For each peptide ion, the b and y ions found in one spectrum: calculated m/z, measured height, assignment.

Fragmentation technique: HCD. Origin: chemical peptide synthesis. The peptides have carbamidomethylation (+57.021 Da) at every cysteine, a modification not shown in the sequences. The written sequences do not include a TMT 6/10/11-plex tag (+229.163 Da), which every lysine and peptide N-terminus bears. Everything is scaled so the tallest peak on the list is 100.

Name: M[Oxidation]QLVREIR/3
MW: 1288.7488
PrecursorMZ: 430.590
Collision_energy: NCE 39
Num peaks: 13
175.119 60 y1
288.203 100 y2
336.711 4 y5 2+
377.206 8 b1
393.253 7 y6 2+
417.246 26 y3
437.263 3 b5 2+
457.283 25 y7 2+
501.784 2 b6 2+
505.264 12 b2
558.326 6 b7 2+
573.347 2 y4
618.348 3 b3

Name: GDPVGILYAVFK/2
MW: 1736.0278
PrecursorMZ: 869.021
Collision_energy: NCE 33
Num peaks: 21
287.192 4 b1
376.276 18 y1
402.219 100 b2
499.271 3 b3
523.344 23 y2
570.355 5 y8 2+
598.340 9 b4
622.413 10 y3
655.361 10 b5
693.450 12 y4
768.445 16 b6
856.513 13 y5
881.529 14 b7
969.597 13 y6
1044.593 8 b8
1082.681 2 y7
1115.630 7 b9
1139.703 8 y8
1214.698 6 b10
1335.824 26 y10
1361.767 2 b11

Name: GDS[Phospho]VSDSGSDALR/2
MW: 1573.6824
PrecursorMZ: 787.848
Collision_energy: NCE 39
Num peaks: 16
175.119 63 y1
287.192 11 b1
288.203 6 y2
359.240 100 y3
402.219 62 b2
474.267 4 y4
561.299 2 y5
569.217 2 b3
618.321 4 y6
705.353 76 y7
820.380 5 y8
870.344 5 b6
907.412 12 y9
1006.480 11 y10
1173.478 2 y11
1216.457 2 b10

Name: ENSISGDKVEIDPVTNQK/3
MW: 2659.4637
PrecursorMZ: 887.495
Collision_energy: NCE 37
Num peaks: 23
359.213 15 b1
376.276 25 y1
473.256 10 b2
504.334 11 y2
560.288 12 b3
618.377 12 y3
645.359 21 b8 2+
673.372 11 b4
686.388 3 y10 2+
694.893 15 b9 2+
719.425 22 y4
759.414 32 b10 2+
760.404 14 b5
815.956 10 b11 2+
818.493 4 y5
865.017 19 y11 2+
873.470 100 b12 2+
915.546 78 y6
932.452 29 b7
971.530 3 b14 2+
994.557 4 y14 2+
1030.573 9 y7
1143.657 7 y8

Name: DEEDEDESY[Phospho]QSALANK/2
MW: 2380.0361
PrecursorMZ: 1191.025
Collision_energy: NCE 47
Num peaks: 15
345.197 100 b1
376.276 36 y1
474.240 40 b2
490.319 27 y2
561.356 24 y3
602.302 3 y8 2+
603.282 30 b3
674.440 9 y4
718.309 74 b4
745.477 4 y5
832.509 4 y6
847.352 17 b5
962.379 54 b6
1091.421 14 b7
1178.453 7 b8

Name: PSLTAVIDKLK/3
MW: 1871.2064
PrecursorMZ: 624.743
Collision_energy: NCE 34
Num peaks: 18
376.276 15 y1
414.255 5 b2
423.812 100 y3 2+
481.326 9 y4 2+
489.360 5 y2
527.339 6 b3
537.868 8 y5 2+
587.402 5 y6 2+
628.387 4 b4
673.445 14 y8 2+
692.434 6 b9 2+
699.424 5 b5
729.987 3 y9 2+
748.976 7 b10 2+
846.618 3 y3
961.645 3 y4
1026.603 14 b8
1074.729 2 y5

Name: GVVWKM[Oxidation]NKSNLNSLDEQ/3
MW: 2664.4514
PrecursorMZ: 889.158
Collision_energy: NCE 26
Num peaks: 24
147.076 100 y1
276.119 23 y2
287.192 8 b1
386.260 38 b2
391.146 23 y3
485.328 38 b3
504.230 8 y4
514.836 38 b5 2+
588.354 15 b6 2+
591.262 15 y5
645.376 23 b7 2+
671.408 62 b4
705.305 15 y6
818.389 15 y7
824.005 38 b8 2+
924.542 38 b10 2+
981.084 38 b11 2+
1038.106 46 b12 2+
1081.622 23 b13 2+
1091.072 15 y14 2+
1138.164 31 b14 2+
1190.141 8 y16 2+
1195.677 54 b15 2+
1260.198 46 b16 2+